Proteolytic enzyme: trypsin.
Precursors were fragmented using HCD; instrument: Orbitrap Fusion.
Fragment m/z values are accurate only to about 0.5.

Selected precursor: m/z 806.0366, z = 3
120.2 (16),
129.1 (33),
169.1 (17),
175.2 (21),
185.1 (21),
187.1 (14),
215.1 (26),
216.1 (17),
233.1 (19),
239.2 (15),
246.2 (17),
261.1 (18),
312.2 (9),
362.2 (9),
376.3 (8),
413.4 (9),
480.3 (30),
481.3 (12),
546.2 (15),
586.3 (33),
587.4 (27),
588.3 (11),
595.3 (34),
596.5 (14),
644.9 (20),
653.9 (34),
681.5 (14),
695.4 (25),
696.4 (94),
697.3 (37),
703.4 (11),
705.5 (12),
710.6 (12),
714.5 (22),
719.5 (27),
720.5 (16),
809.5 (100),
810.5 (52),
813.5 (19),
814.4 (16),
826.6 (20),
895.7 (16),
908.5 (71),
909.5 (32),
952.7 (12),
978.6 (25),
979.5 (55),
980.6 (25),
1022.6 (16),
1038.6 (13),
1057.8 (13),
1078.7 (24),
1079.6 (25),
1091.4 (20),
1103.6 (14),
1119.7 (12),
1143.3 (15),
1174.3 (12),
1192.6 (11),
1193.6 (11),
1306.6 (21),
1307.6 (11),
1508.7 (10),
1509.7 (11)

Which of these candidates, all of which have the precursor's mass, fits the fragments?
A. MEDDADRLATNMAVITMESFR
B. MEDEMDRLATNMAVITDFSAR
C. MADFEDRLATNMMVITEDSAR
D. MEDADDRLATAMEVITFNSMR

MEDEMDRLATNMAVITDFSAR, labeled B. Compare the matched b and y ions: 5 for A, 20 for B, 6 for C and 7 for D.

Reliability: confident, 99%
Peak annotations: y7 = 809.5, y6 = 696.4, y8 = 908.5, y9 = 979.5, y7 13C = 810.5, y6 13C = 697.3, b11++ = 653.9, y5 = 595.3, y8 13C = 909.5, y4 = 480.3, b12++ or y19+++ = 719.5, y9 13C = 980.6, y19++ = 1078.7, y1 = 175.2, b11 = 1306.6, b9 = 1091.4, b11-H2O++ = 644.9, a2 = 233.1, b2 = 261.1, y2 = 246.2, imm. F = 120.2, y20++ = 1143.3, y4 13C = 481.3, b10 = 1192.6, b11 13C = 1307.6, b13 = 1508.7, b3 or b6++ = 376.3